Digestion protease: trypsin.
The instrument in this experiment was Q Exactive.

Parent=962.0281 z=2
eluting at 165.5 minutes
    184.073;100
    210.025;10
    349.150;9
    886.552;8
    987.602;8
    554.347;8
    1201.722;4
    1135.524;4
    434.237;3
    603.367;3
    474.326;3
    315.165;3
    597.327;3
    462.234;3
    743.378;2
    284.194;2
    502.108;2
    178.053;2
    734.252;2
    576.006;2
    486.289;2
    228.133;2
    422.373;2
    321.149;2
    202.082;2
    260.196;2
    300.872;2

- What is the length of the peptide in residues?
  The peptide is 17 residues long.

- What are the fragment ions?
  260.20 → y2 +IK
474.33 → y4 +TL
603.37 → y5 +E
886.55 → y8 +GII
987.60 → y9 +T
1201.72 → y11 +TI
349.15 → b3 +FSN
462.23 → b4 +L
321.15 → a3
434.24 → a4
284.19 → internal GII
315.17 → internal SNL

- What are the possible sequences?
  FSNLMETITGIIETLIK (very strong)

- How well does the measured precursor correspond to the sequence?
  The mass error is -0.9 ppm, as the calculated m/z is 962.0290.